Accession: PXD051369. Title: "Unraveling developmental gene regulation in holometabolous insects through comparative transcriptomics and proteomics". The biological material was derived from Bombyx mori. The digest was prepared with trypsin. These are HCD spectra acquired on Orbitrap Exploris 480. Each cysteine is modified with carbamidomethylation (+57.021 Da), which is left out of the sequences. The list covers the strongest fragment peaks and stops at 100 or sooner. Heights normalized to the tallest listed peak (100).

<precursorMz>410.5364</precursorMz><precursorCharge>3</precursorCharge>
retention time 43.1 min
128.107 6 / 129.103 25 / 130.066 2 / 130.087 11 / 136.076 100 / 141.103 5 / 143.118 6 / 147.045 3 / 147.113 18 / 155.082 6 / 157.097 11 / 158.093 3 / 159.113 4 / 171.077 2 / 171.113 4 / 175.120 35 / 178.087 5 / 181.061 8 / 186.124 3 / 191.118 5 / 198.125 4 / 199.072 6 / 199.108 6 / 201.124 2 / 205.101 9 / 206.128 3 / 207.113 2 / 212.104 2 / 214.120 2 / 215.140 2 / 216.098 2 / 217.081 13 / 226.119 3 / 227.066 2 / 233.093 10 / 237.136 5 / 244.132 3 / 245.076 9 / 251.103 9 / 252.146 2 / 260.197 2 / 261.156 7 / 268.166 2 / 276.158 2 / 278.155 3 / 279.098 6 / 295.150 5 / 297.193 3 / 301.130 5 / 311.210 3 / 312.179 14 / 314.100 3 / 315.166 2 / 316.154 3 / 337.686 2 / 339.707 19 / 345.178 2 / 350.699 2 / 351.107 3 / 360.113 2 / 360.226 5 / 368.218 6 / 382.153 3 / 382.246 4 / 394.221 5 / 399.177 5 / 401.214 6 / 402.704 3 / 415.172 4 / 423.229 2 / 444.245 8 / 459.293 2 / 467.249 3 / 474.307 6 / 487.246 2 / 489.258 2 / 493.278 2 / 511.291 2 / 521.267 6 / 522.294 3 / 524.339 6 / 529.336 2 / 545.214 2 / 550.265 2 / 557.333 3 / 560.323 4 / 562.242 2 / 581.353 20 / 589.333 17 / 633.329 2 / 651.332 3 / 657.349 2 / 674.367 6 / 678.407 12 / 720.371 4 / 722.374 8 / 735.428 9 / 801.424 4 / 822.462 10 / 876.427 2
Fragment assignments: {"immonium Y": 136.076, "internal GI-CO": 143.118, "internal GP": 155.082, "y1-NH3": 158.093, "internal GI": 171.113, "y1": 175.120, "internal ES-H2O": 199.072, "y3 2+": 206.128, "internal GPG": 212.104, "internal ES": 217.081, "internal DE-H2O": 227.066, "internal VH": 237.136, "internal DE": 245.076, "a2": 251.103, "internal PGI": 268.166, "b2": 279.098, "y2-NH3": 295.150, "y2": 312.179, "y6 2+": 339.707, "y7 2+": 368.218, "y3-NH3": 394.221, "y9-H2O 2+": 467.249, "y5": 581.353, "y6": 678.407, "y7": 735.428, "y8": 822.462}
Sequence: YDESGPGIVHR
ID confidence: 99%
PTMs: none
Bond coverage: 8 of 10
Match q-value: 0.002
Precursor neutral mass: 1228.587 Da
Residues whose order the peaks leave open: Y1-D2, G7-I8